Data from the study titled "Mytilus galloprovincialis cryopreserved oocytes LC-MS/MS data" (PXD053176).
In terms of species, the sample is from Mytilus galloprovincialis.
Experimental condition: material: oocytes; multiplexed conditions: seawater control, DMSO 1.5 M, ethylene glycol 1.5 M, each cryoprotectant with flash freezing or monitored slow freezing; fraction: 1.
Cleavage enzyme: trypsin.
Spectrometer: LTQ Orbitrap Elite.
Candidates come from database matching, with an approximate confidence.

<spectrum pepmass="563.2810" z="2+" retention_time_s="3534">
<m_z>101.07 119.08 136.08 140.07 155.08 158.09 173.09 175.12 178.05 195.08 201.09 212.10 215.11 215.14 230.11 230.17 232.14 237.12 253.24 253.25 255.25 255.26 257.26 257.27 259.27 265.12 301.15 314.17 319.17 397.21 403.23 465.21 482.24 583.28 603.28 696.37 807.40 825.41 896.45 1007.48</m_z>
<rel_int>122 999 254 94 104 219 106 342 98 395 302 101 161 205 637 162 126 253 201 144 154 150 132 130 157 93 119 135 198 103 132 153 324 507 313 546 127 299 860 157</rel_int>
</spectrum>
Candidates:
1. TQAELTYSGR - high, 99%
Explained intensity: 63%
Bonds covered: 8 of 9
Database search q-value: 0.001
Organism: Mytilus galloprovincialis
Precursor neutral mass: 1124.547 Da
Ion assignments:
101.07: Imm-Q
136.08: Imm-Y
158.09: y(1)-NH3
173.09: internal AE-CO
175.12: y(1)
201.09: internal AE
212.10: b(2)-H2O
215.11: y(2)-NH3
215.14: internal LT
230.11: b(2)
232.14: y(2)
237.12: internal TY-CO
265.12: internal TY
301.15: b(3)
314.17: internal AEL
319.17: y(3)
465.21: y(4)-NH3
482.24: y(4)
583.28: y(5)
696.37: y(6)
825.41: y(7)
896.45: y(8)
1007.48: y(9)-NH3